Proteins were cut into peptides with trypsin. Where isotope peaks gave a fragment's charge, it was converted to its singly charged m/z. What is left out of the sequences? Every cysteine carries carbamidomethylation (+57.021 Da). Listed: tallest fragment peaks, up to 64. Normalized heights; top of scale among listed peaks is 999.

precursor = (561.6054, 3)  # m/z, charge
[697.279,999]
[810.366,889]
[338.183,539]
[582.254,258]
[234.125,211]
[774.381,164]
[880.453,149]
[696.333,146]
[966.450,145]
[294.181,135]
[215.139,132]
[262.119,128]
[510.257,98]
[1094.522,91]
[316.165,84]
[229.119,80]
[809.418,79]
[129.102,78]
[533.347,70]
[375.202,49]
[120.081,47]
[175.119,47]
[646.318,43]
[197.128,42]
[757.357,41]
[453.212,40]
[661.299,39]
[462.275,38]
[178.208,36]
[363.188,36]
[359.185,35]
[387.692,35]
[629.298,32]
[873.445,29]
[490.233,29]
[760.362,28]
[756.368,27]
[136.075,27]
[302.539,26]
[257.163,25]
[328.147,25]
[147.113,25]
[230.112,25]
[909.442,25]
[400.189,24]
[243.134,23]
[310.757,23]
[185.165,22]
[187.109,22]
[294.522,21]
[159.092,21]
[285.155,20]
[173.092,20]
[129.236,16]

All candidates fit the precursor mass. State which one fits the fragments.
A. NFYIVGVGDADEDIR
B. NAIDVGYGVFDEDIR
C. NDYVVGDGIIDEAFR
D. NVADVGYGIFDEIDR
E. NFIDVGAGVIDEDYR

E - NFIDVGAGVIDEDYR. Count of matched b and y ions: 2 for A, 1 for B, 1 for C, 3 for D and 15 for E.

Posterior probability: 0.99
Fragment matches:
120.081	Imm-F
136.075	Imm-Y
175.119	y1
229.119	int(ID)
234.125	a2
262.119	b2
285.155	int(VGAG)
338.183	y2
375.202	b3
453.212	y3
490.233	b4
582.254	y4
629.298	b6-NH3
646.318	b6
697.279	y5
756.368	b8-H2O
757.357	b8-NH3
774.381	b8
810.366	y6
873.445	b9
909.442	y7
966.450	y8
1094.522	y10